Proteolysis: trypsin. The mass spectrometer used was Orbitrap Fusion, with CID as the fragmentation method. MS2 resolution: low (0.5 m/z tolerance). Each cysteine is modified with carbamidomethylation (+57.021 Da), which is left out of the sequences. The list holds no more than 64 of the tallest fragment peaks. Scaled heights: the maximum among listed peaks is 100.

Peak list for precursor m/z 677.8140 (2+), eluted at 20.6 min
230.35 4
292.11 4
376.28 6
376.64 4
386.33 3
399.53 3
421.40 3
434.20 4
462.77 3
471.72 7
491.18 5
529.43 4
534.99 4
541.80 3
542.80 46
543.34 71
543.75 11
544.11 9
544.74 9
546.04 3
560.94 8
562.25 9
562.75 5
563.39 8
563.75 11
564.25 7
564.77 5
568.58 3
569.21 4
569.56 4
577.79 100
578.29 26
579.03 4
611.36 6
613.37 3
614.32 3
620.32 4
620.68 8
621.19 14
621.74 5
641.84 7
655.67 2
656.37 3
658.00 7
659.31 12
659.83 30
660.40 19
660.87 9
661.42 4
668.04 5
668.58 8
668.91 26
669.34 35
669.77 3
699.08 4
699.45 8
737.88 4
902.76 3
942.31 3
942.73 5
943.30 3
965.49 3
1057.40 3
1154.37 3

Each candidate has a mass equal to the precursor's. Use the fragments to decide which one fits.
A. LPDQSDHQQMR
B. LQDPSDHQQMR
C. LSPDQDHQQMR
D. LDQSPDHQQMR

C, peptide LSPDQDHQQMR. Matched b and y ions: 5 for A, 5 for B, 11 for C and 6 for D.

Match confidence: 99%
Fragment matches: 434.20 y3, 471.72 y7(2+), 562.25 y4, 577.79 y9(2+), 621.19 y10(2+), 656.37 b6, 668.91 precursor-H2O(2+), 699.45 y5, 942.31 y7, 1057.40 y8, 1154.37 y9